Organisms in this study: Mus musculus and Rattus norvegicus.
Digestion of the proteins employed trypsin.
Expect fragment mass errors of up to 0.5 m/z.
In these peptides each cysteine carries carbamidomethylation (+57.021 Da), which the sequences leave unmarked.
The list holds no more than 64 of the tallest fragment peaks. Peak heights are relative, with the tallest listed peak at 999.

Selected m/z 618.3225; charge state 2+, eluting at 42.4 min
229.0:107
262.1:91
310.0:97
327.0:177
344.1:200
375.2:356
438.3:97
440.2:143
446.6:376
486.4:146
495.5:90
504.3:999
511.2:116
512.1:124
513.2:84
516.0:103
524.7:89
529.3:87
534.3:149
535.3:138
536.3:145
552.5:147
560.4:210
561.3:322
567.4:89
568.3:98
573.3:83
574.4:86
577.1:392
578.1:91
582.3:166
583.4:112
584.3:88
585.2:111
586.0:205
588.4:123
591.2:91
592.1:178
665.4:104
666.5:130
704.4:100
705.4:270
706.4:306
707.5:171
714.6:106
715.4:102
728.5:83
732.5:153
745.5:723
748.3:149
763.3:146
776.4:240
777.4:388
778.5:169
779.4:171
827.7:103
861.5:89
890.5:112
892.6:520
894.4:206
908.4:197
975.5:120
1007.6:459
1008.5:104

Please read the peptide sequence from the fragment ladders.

Precursor neutral mass is 1234.630 Da (m/z 618.3225, charge state 2+).

y-ion series, C-terminus onward, starting at 19.018 (water plus a proton):
y2 262.1: +243.1 = a gap that fits D + K/Q, or E + N, or G + W, or R + S (order open)
y3 375.2: +113.1 = L/I
y4 504.3: +129.1 = E
y6 745.5: +241.2 = a gap that fits K/Q + L/I (order open)
y7 892.6: +147.1 = F
y8 1007.6: +115.0 = D
Gap between the last y ion and the whole peptide (MH+): 228.0 = a gap that fits D + L/I, or E + V, or M + P, or N + N (order open)

b ladder, read from the N-terminal end, beginning with a proton (1.007):
b2 229.0: +228.0 = a gap that fits D + L/I, or E + V, or M + P, or N + N (order open)
b3 344.1: +115.1 = D
b(n) 732.5: +388.4 = unidentified residues
b(n) 861.5: +129.0 = E
Last b ion to MH+ minus water: 356.1 = unidentified residues

Putting the steps together: [228.0]DF[241.2]EL[243.1]. This is not a full sequence. L stands for leucine or isoleucine, which have the same mass.

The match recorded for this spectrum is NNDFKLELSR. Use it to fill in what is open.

228.0: NN, 228.086 by calculation
241.2: KL, 241.179 by calculation
243.1: SR, 243.133 by calculation
Total: 1234.631 Da calculated, 1234.630 Da from the precursor.

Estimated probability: 99%
Fragment matches: 504.3 -> y4 | 745.5 -> y6 | 892.6 -> y7 | 1007.6 -> y8 | 446.6 -> y7++ | 375.2 -> y3 | 561.3 -> y9++ | 344.1 -> b3 | 327.0 -> b3-NH3 | 732.5 -> b6 | 229.0 -> b2 | 1008.5 -> y8 iso1 | 262.1 -> y2 | 861.5 -> b7 | 728.5 -> y6-NH3